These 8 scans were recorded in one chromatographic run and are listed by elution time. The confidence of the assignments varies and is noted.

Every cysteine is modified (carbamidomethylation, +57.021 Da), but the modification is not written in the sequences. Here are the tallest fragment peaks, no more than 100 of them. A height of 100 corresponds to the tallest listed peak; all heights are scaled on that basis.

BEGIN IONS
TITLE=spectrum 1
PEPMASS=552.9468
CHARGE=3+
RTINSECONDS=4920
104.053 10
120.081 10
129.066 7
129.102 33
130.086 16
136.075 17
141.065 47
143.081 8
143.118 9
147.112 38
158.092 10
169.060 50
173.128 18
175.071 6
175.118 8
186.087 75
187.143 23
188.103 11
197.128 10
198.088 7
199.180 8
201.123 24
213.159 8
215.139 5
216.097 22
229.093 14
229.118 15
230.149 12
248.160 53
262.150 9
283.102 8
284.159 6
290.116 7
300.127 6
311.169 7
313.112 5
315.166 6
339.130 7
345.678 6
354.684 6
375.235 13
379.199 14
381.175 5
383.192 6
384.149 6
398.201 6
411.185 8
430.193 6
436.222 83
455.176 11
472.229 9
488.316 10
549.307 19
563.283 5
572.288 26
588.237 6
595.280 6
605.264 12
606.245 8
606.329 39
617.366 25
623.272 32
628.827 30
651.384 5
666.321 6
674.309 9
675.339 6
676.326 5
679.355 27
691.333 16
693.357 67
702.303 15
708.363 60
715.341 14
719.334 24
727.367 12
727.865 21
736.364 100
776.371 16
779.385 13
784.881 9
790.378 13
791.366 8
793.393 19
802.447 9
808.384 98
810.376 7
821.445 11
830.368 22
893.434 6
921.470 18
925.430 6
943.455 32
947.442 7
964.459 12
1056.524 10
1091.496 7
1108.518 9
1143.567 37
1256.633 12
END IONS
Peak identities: {"736.36": "y14 2+", "436.22": "y4", "186.09": "b2", "693.36": "y7", "248.16": "y2", "169.06": "b2-NH3", "606.33": "y6", "147.11": "y1", "1143.57": "y11", "129.10": "y1-H2O", "943.46": "y9", "628.83": "y12 2+", "679.36": "y13 2+", "572.29": "y11 2+", "201.12": "int. LS", "187.14": "int. TL-CO", "830.37": "y8", "216.10": "int. NT", "727.87": "y14-NH3 2+", "549.31": "y5", "793.39": "y15 2+", "173.13": "int. LS-CO", "130.09": "y1-NH3", "229.09": "int. NN", "379.20": "y3", "727.37": "y14-H2O 2+", "230.15": "y2-H2O", "1256.63": "y12", "964.46": "b9", "188.10": "int. NT-CO", "158.09": "a2", "104.05": "imm. M", "197.13": "int. TL-H2O", "1056.52": "y10", "784.88": "y15-NH3 2+", "1108.52": "b11", "472.23": "y9 2+", "283.10": "b3-NH3", "290.12": "int. GMT", "947.44": "b9-NH3", "1091.50": "b11-NH3", "198.09": "int. NT-H2O", "315.17": "int. SGIG", "384.15": "b4-NH3", "675.34": "y7-H2O", "300.13": "b3", "925.43": "y9-H2O", "563.28": "y11-H2O 2+", "676.33": "y7-NH3", "215.14": "int. TL"}
Candidate: ANNTLSIIDSGIGMTK with a sodium ion in place of a proton (+21.982 Da) (unlocalised)
Match confidence: strong
Neutral mass: 1655.819 Da

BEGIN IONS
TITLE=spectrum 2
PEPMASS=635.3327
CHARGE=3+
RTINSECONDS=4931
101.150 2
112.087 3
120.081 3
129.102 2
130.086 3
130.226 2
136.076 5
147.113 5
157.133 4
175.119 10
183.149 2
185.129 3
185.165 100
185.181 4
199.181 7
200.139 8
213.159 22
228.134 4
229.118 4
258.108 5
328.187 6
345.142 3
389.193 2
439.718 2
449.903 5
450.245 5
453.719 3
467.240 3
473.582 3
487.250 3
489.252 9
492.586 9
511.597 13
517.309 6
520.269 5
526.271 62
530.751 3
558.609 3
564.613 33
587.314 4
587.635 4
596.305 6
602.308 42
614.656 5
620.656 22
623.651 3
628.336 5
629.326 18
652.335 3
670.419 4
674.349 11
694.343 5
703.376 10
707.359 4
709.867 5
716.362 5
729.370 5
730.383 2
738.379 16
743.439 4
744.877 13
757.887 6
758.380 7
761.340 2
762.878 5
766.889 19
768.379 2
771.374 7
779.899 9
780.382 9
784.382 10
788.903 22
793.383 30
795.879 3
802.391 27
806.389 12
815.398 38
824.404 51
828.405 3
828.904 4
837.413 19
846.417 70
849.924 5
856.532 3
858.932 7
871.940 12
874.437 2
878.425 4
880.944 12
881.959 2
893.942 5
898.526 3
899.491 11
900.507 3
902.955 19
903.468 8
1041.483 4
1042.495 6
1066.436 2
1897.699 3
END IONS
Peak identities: none
Candidate: no confident match
Neutral mass: 1902.976 Da

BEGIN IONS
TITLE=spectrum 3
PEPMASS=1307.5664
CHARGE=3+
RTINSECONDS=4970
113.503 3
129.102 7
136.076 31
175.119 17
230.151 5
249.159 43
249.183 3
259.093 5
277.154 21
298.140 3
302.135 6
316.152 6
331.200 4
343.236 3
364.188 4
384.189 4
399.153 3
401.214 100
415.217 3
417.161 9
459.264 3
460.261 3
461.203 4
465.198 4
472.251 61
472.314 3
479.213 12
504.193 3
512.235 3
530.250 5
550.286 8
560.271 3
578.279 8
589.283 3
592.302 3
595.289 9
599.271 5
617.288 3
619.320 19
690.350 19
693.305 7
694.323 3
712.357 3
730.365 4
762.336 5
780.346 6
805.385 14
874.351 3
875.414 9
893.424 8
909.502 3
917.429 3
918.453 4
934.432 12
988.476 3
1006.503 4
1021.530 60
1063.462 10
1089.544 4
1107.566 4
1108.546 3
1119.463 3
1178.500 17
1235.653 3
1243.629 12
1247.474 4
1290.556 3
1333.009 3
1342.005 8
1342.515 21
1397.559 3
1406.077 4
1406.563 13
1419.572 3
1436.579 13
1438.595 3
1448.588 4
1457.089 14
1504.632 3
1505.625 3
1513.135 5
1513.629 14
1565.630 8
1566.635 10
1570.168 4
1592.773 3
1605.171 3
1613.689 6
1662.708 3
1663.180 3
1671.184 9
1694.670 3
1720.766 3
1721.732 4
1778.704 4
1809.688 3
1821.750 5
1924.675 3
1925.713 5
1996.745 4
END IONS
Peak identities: {"401.21": "y3", "472.25": "y4", "249.16": "a2", "136.08": "imm. Y", "277.15": "b2", "1342.52": "y24 2+ 13C", "690.35": "y6", "619.32": "y5", "175.12": "y1", "1178.50": "y10", "805.39": "y7", "1513.63": "y27 2+ 13C", "1436.58": "y12", "934.43": "y8", "479.21": "b4", "1063.46": "y9", "1566.64": "y13 13C", "417.16": "int. SDVD", "875.41": "b8-H2O", "550.29": "a5", "578.28": "b5", "893.42": "b8", "1342.01": "y24 2+", "1565.63": "y13", "693.31": "b6", "316.15": "int. LSD", "780.35": "b7", "302.14": "int. SDV", "259.09": "int. EE", "762.34": "b7-H2O", "230.15": "int. TK", "1513.14": "y27 2+", "1107.57": "b10", "364.19": "b3", "384.19": "y3-NH3", "461.20": "b4-H2O", "1406.08": "y25 2+", "1089.54": "b10-H2O", "1006.50": "b9", "1694.67": "y14", "1397.56": "y25-NH3 2+", "988.48": "b19-H2O 2+", "1809.69": "y15", "415.22": "int. LSDV", "298.14": "int. APE", "560.27": "b5-H2O", "343.24": "int. LTK", "1419.57": "y12-NH3", "1333.01": "y24-H2O 2+", "1235.65": "b11", "1504.63": "y27-NH3 2+"}
Candidate: YLSDVDSILTKPSSTGEEADDEEEEDEEDAFAPER picked at isotope +3
Match confidence: very strong
Mods: none | Explained intensity: 69% | From protein: Elongation factor-like 1 (Mp_5g09030, A0AAF6BGG5) | Neutral mass: 3919.677 Da (M+3 peak)

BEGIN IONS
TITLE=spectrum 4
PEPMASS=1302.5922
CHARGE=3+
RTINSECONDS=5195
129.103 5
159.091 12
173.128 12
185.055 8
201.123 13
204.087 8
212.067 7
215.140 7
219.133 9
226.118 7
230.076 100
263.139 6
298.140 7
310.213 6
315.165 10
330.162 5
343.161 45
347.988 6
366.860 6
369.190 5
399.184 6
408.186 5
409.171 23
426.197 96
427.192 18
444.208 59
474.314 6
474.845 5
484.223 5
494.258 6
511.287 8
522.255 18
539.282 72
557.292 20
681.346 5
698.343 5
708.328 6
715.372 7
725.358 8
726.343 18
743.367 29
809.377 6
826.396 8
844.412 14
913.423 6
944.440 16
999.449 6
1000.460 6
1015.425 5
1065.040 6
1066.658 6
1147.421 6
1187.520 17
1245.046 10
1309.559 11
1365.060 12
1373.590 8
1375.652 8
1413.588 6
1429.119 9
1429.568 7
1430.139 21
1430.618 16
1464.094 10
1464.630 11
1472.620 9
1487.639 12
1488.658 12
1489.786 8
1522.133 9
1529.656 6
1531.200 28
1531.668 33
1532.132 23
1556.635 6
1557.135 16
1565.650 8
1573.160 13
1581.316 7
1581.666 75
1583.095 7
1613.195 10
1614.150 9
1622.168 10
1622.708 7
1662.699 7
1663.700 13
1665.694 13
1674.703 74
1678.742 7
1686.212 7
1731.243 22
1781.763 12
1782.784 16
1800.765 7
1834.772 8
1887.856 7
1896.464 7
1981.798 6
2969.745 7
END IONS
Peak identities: {"230.08": "b2", "426.20": "b4-H2O", "1581.67": "y30 2+", "1674.70": "y31 2+", "539.28": "b5-H2O", "444.21": "b4", "343.16": "b3", "1531.67": "b13", "743.37": "b6", "1531.20": "y29 2+", "1731.24": "y32 2+", "1430.14": "y27 2+", "557.29": "b5", "726.34": "b6-NH3", "1187.52": "y23 2+", "944.44": "y18 2+", "844.41": "b7", "1573.16": "y30-NH3 2+", "1665.69": "y31-H2O 2+", "201.12": "y2-H2O", "1663.70": "y16 13C", "159.09": "imm. W", "1487.64": "y28 2+", "1781.76": "y33 2+", "1365.06": "y26-NH3 2+", "1309.56": "y25 2+", "315.17": "a3", "1245.05": "y24 2+", "1613.20": "b30-NH3 2+", "1522.13": "y29-H2O 2+", "219.13": "y2", "826.40": "b7-H2O", "1834.77": "b34-H2O 2+", "1373.59": "y26 2+", "1375.65": "y13", "725.36": "b6-H2O", "1662.70": "y16", "226.12": "int. QP", "1887.86": "y18", "715.37": "a6", "1686.21": "b31 2+", "212.07": "b2-H2O", "999.45": "y19-H2O 2+", "913.42": "b8-H2O", "330.16": "int. ESI"}
Candidate: DNLTLWTSDLQEDGGEDQPKGDDAVRAEEGEVESIS picked at isotope +1
Match confidence: strong
Mods: none | Explained intensity: 68% | Neutral mass: 3904.755 Da (M+1 peak)

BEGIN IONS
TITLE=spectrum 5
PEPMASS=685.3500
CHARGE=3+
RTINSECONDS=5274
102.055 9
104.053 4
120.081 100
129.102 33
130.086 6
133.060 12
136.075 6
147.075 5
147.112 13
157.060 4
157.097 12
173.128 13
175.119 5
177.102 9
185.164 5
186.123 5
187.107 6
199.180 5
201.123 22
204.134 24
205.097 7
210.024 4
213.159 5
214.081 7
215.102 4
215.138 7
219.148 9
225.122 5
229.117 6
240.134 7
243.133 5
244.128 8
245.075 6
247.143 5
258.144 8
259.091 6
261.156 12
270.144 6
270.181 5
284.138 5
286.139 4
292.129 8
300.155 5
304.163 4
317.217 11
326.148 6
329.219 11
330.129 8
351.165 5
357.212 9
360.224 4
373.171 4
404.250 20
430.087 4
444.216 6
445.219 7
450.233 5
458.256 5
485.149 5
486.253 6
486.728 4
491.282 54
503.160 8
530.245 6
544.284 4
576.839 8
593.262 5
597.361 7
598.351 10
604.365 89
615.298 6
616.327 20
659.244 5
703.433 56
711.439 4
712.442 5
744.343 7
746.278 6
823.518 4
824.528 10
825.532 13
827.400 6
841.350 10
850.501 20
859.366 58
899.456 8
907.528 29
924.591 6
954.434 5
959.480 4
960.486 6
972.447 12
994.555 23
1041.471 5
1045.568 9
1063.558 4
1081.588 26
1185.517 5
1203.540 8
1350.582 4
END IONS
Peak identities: {"120.08": "imm. F", "604.37": "y6", "859.37": "b8", "703.43": "y7", "491.28": "y5", "129.10": "y1-H2O", "907.53": "y9", "1081.59": "y11", "204.13": "y2", "994.56": "y10", "201.12": "b2", "850.50": "y8", "404.25": "y4", "147.11": "y1", "173.13": "a2", "157.10": "int. GV", "972.45": "b9", "329.22": "a4", "317.22": "y3", "841.35": "b8-H2O", "219.15": "int. FV-CO", "102.06": "imm. E", "177.10": "int. GF-CO", "357.21": "b4", "1203.54": "b12", "258.14": "b3", "503.16": "int. EEED", "292.13": "int. SGF", "244.13": "int. SGV", "205.10": "int. GF", "744.34": "b7", "240.13": "b3-H2O", "259.09": "int. EE", "615.30": "b6", "187.11": "y2-NH3", "245.08": "int. ED", "130.09": "y1-NH3", "486.25": "b5", "229.12": "int. VE", "1185.52": "b12-H2O", "954.43": "b9-H2O", "185.16": "int. VL-CO", "213.16": "int. VL", "186.12": "y2-H2O", "247.14": "int. FV", "1041.47": "b10-H2O", "304.16": "int. GFV", "373.17": "int. SGVE", "286.14": "int. GVE"}
Candidate: LSGVEEEDISSGFVLSSLGK picked at isotope +1
Match confidence: very strong
Mods: none | Explained intensity: 72% | Neutral mass: 2053.028 Da (M+1 peak)

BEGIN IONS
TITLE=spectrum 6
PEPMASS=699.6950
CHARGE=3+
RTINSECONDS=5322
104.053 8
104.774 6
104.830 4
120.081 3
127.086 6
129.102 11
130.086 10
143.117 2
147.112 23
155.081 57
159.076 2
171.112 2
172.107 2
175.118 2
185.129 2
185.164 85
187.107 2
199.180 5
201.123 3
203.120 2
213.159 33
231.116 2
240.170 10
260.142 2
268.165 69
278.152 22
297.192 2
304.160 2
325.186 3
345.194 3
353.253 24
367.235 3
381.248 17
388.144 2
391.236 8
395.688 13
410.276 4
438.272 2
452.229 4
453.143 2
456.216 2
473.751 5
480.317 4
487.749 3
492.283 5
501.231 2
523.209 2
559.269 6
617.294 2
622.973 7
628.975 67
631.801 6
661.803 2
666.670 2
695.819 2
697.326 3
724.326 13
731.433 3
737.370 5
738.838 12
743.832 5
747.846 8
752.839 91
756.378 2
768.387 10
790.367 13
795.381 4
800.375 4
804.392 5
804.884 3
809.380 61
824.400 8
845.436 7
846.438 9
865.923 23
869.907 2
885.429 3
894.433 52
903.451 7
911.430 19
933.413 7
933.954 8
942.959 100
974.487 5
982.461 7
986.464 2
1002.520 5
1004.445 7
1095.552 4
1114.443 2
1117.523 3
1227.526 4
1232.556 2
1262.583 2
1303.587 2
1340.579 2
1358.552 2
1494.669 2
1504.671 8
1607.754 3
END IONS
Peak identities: {"942.96": "y19 2+", "752.84": "y15 2+", "185.16": "a2", "268.17": "int. LPG", "628.98": "y19 3+", "809.38": "y16 2+", "155.08": "int. PG", "894.43": "y18 2+", "213.16": "b2", "147.11": "y1", "865.92": "y17 2+", "278.15": "y2", "911.43": "y8", "381.25": "int. LPGL", "724.33": "y14 2+", "129.10": "y1-H2O", "130.09": "y1-NH3", "824.40": "y7", "1504.67": "y15", "104.05": "imm. M", "933.95": "y19-H2O 2+", "391.24": "y3", "982.46": "y9", "127.09": "int. PG-CO", "1002.52": "b11", "492.28": "y4", "743.83": "y15-H2O 2+", "737.37": "y6", "1095.55": "y10", "480.32": "b5", "800.38": "y16-H2O 2+", "885.43": "y18-H2O 2+", "367.24": "b4", "438.27": "int. PGLIG", "1232.56": "y11", "1303.59": "y12", "695.82": "y13 2+", "666.67": "y20 3+", "185.13": "int. LA", "456.22": "y8 2+", "260.14": "y2-H2O", "143.12": "int. GL-CO", "159.08": "int. SA", "171.11": "int. GL"}
Candidate: VLPGLIGGSADLASSNMTLMK plus a sodium ion in place of a proton (+21.982 Da), site not determined
Match confidence: strong
From protein: transketolase (AXG93_3340s1130, A0A176VV86) | Neutral mass: 2096.063 Da

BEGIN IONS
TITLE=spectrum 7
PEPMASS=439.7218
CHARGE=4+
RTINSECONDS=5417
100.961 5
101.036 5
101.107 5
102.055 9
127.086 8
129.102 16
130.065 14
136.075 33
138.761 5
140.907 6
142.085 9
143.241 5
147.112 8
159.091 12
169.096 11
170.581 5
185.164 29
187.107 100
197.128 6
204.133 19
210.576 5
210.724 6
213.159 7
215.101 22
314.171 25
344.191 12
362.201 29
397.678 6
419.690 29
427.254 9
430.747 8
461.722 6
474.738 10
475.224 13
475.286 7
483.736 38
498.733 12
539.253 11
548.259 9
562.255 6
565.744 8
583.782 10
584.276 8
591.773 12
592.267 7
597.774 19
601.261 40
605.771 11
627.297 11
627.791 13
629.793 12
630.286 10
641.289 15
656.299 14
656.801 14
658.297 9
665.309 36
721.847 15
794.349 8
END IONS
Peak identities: none
Candidate: no peptide assigned
Neutral mass: 1754.858 Da

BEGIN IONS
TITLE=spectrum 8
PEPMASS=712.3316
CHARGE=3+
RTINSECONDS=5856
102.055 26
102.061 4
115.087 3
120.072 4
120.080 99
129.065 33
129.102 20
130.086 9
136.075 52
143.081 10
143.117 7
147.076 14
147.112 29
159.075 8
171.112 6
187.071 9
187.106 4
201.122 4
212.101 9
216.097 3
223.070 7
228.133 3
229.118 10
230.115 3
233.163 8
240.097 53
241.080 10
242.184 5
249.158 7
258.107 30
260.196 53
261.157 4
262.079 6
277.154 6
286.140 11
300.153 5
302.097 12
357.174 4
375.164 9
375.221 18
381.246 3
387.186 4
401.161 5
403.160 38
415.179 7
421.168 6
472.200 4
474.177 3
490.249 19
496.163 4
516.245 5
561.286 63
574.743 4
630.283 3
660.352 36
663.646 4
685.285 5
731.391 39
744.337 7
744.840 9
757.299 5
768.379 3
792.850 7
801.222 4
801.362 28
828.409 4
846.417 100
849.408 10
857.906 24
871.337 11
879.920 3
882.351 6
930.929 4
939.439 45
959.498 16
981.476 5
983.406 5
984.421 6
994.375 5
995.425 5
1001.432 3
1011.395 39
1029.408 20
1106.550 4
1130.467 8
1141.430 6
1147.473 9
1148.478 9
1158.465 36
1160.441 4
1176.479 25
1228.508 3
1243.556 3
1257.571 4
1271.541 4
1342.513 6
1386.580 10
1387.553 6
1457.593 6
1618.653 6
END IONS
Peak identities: {"846.42": "y8", "120.08": "imm. F", "561.29": "y5", "240.10": "b2-H2O", "260.20": "y2", "136.08": "imm. Y", "939.44": "y16 2+", "1011.40": "b8-H2O", "731.39": "y7", "403.16": "b3-H2O", "1158.47": "b9-H2O", "660.35": "y6", "258.11": "b2", "147.11": "y1", "801.36": "y14 2+", "102.06": "a1", "1176.48": "b9", "857.91": "y15 2+", "1029.41": "b8", "129.10": "y1-H2O", "490.25": "y4", "375.22": "y3", "959.50": "y9", "302.10": "int. ADD", "286.14": "int. DAV", "241.08": "b2-NH3", "229.12": "int. ID", "1386.58": "b11-H2O", "187.07": "int. DA", "744.84": "y13 2+ 13C", "1148.48": "a9", "130.09": "y1-NH3", "233.16": "int. FI-CO", "159.08": "int. DA-CO", "143.12": "int. AV-CO", "249.16": "int. YL-CO", "415.18": "int. ADDL", "744.34": "y13 2+", "792.85": "y14-NH3 2+", "1387.55": "b11-NH3", "171.11": "int. AV", "882.35": "b7-H2O", "277.15": "int. YL", "421.17": "b3", "300.15": "int. IDA", "401.16": "int. VADD", "516.25": "b4-H2O", "242.18": "y2-H2O", "201.12": "int. ID-CO", "1271.54": "b10-H2O", "357.17": "int. DAVA", "930.93": "y16-NH3 2+", "261.16": "int. FI", "496.16": "int. NTE[+21.9819]E", "828.41": "y8-H2O", "228.13": "int. LN", "230.12": "a2", "216.10": "int. NT", "630.28": "b5-H2O"}
Candidate: EQYLNTEEFIDAVADDLK and a sodium ion in place of a proton (+21.982 Da), position not fixed by the fragments
Match confidence: strong
From protein: isocitrate dehydrogenase (NADP(+)) (Mp_4g09210, A0AAF6B807) | Neutral mass: 2133.973 Da

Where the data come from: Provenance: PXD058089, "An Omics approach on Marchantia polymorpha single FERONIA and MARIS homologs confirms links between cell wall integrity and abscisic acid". The sample originates from Marchantia polymorpha. Sample conditions: run type: fraction series; material: thallus with rhizoids; pooled conditions: Tak-1, Tak-2, Mpfer-1, Mpmri-1; extract: strong cation exchange fractionation; fraction: SCX fraction 5. Protease for the digest: trypsin. The spectra come from Q Exactive Plus, and fragmentation was by HCD.